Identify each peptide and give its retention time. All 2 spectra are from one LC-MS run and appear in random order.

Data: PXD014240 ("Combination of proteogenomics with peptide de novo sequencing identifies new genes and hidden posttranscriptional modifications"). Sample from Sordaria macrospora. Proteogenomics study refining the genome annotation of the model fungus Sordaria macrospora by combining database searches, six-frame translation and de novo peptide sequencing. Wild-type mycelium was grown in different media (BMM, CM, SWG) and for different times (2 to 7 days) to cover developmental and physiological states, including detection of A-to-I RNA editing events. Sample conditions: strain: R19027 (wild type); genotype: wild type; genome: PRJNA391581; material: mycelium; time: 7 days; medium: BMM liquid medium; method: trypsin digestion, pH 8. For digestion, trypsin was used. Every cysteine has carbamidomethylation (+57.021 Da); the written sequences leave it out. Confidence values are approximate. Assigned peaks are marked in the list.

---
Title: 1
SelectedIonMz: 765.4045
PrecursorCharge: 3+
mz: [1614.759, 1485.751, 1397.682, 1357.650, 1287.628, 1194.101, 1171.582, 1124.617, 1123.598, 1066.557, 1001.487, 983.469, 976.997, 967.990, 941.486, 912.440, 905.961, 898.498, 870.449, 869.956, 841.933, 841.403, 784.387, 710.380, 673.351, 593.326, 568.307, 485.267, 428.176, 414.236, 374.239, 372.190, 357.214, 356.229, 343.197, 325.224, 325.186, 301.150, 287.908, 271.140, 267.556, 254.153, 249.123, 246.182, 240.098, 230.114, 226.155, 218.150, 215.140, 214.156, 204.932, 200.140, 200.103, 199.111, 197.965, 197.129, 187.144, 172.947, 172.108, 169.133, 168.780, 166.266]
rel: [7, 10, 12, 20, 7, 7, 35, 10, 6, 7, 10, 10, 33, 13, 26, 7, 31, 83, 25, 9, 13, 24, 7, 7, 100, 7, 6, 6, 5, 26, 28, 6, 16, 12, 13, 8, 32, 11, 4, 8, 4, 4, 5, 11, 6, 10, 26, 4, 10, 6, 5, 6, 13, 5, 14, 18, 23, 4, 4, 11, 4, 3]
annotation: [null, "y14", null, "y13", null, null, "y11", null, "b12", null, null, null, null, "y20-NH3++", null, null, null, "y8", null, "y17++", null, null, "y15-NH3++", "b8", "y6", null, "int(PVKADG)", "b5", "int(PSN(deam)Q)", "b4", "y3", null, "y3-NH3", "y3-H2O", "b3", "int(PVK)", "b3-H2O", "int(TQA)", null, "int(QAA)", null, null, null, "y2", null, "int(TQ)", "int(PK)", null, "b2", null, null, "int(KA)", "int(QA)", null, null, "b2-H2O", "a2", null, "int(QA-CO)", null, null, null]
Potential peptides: {"LTQAAAGPVKADGSEPKPSN(deam)QVK": "high"}
RT (min): 18.5

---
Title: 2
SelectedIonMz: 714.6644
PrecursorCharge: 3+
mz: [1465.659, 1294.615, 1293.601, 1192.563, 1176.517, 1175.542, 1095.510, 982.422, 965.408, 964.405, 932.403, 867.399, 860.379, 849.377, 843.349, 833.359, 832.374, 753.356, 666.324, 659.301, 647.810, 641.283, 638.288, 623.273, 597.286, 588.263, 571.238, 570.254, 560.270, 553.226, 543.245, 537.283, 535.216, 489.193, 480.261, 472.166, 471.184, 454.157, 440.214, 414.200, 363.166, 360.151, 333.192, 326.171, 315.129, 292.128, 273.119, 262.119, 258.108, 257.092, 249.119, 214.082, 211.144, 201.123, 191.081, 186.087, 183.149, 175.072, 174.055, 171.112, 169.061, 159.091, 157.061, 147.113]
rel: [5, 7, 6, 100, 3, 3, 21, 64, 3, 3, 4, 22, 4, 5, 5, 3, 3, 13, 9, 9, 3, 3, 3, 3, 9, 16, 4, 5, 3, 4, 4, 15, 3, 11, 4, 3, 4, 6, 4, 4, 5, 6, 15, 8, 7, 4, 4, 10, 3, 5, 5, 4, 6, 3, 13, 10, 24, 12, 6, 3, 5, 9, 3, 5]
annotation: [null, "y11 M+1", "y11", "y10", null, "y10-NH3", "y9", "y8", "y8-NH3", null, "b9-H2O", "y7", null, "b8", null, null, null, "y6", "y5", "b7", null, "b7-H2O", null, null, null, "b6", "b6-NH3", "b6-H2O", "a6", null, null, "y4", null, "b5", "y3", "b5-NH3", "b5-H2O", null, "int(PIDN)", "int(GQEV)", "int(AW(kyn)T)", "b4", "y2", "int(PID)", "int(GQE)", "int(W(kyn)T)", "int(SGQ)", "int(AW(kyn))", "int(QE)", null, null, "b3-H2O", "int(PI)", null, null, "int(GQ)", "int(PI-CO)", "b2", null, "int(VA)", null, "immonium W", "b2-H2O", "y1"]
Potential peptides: {"SSGQEVAW(kyn)TPIDNSEGFWK": "fairly high"}
RT (min): 70.9